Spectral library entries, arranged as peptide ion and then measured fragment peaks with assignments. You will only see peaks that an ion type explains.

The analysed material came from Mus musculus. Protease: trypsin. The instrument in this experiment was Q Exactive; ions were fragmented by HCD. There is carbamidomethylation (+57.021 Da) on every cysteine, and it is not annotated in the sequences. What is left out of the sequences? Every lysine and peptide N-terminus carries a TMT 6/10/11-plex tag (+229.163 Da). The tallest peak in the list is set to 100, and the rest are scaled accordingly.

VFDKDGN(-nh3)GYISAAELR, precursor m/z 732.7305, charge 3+
102.055 4 imm E
112.087 7 imm R-NH3
136.076 17 imm Y
157.109 4 y1-H2O+
158.093 17 y1-NH3+
159.077 4 SA internal
175.119 52 y1+
201.087 4 AE internal
230.170 100 cleaved tag
271.177 10 y2-NH3+
288.203 75 y2+
301.244 26 a1+
329.239 27 b1+
476.307 8 b2+
559.319 4 y5+
560.825 17 b6++
591.334 38 b3+
609.332 94 b7++
627.330 15 KDGN(-nh3) internal
637.843 12 b8++
646.354 8 y6+
719.374 18 b9++
775.914 7 b10++
803.426 8 y13++
810.430 6 b11-H2O++
810.929 10 b11-H2O++ iso1
819.430 4 b11++
854.950 4 b12++
934.471 4 y15++
934.977 5 y15++ iso1
961.516 5 y9-H2O+
979.521 65 y9+
1076.542 4 y10+
Certainty: 90%